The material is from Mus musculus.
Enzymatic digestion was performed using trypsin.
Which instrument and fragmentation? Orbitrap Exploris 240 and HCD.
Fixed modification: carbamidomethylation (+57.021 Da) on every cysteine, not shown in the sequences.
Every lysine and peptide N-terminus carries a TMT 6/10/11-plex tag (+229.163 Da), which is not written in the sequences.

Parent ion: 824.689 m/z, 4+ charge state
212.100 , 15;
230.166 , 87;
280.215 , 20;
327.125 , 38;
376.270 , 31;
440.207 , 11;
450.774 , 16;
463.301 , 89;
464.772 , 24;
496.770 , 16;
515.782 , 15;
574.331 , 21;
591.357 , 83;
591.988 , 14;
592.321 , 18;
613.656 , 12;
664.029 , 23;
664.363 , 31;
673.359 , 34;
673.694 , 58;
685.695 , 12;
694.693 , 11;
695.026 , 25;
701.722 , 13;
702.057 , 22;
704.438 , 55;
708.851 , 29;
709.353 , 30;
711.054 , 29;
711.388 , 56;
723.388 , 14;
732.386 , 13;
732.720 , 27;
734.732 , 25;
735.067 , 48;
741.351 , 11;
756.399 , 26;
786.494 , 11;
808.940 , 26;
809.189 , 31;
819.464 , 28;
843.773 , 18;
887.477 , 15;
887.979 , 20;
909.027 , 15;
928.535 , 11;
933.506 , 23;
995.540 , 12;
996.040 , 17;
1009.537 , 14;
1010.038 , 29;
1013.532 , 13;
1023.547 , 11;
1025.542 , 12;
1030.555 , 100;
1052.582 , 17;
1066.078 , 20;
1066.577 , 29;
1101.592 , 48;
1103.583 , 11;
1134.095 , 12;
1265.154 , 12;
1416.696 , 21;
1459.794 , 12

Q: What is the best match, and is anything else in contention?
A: KM[Oxidation]EEVCGGDKPFLAPNDLQSK
P(correct): 99%

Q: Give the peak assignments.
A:
mz,ion
230.166,intact tag
327.125,PND internal
376.270,y1
440.207,PNDL internal
463.301,y2
496.770,b4 2+
515.782,y7 2+
574.331,y3-NH3
591.357,y3
694.693,b12 3+
695.026,b12 3+ isotope
704.438,y4
732.386,b13 3+
732.720,b13 3+ isotope
819.464,y5
928.535,b4-CH4SO
933.506,y6
1013.532,y7-NH3
1030.555,y7
1101.592,y8
1416.696,b9-CH4SO